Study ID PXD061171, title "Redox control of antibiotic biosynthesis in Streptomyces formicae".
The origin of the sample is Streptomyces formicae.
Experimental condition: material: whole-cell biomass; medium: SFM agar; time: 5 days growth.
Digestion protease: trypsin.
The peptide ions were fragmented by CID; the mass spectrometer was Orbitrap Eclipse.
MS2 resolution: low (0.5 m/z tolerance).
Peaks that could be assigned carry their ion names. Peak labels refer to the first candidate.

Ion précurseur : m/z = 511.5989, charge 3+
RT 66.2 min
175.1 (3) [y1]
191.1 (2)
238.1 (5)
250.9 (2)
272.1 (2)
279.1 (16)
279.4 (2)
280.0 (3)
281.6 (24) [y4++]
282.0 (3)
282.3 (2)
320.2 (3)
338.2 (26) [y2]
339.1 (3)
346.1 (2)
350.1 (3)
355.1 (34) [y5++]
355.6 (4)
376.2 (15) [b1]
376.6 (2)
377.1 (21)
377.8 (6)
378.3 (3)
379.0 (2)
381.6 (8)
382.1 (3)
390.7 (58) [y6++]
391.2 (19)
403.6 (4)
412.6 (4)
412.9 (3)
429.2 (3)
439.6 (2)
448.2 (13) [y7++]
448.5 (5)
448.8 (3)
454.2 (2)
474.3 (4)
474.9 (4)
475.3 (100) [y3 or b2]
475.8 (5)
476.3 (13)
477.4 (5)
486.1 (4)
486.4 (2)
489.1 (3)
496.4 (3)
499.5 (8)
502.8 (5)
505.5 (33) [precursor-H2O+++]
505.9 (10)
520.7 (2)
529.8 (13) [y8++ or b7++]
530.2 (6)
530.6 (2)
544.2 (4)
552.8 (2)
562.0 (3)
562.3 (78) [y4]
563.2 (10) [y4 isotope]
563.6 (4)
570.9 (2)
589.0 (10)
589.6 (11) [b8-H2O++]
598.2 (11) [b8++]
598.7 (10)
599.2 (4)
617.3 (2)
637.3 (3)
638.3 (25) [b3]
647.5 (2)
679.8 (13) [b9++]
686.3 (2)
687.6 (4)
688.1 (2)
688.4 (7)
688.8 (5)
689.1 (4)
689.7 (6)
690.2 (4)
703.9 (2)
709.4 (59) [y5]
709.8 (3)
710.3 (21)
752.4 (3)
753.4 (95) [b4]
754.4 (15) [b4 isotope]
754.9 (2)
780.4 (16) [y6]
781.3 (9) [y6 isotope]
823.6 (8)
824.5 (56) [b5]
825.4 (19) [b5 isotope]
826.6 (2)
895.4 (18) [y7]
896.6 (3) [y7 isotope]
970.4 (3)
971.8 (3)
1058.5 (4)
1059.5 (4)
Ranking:
1. [+304.2071]-AVYDAFSHYR: 0.99
Mods: a TMTpro tag on the N-terminus; Molecular formula: C65[13C]7H102N16[15N]2O19; Precursor error: +0.3 ppm; Cleavages seen: 7 of 9; Source protein: Phosphoenolpyruvate-protein phosphotransferase (KY5_1120, A0A291Q3P3); Position in protein: 101-110; Protein's organism: Streptomyces formicae; Neutral mass: 1531.775 Da